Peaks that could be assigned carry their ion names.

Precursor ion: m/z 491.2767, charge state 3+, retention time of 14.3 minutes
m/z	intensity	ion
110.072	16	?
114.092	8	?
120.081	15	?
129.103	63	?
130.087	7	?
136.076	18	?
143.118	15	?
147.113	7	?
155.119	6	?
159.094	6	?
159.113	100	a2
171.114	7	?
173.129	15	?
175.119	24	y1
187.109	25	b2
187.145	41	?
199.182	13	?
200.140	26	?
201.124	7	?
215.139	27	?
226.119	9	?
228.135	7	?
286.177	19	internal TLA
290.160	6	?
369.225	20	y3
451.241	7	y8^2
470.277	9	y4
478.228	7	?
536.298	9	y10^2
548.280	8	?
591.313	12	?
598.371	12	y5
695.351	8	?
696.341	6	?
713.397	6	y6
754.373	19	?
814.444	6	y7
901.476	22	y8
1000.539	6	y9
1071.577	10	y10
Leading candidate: SVTLAVSTDKTPPR - almost certain
Monoisotopic mass: 1470.8042 Da
Error: +2.8 ppm
Intensity explained: 42%
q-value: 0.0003
Source protein: Ribosome maturation factor RimP (yhbC, A0A0K2GJ05)
Residues: 132-145
Species: Nitrospira moscoviensis
Precursor neutral mass: 1470.808 Da

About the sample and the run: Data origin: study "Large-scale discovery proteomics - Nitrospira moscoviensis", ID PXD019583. The sample was taken from Nitrospira moscoviensis. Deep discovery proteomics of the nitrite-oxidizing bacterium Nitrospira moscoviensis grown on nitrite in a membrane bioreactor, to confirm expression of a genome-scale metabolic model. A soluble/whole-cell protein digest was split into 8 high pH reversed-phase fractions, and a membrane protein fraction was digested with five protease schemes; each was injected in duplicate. Sample details: strain: M-1; genome: NZ_CP011801.1; material: cells; medium: NOB mineral salts medium with nitrite; setting: membrane bioreactor, steady state; extract: membrane protein fraction (DDM solubilised). The digesting enzyme was trypsin. Instrument | Q Exactive.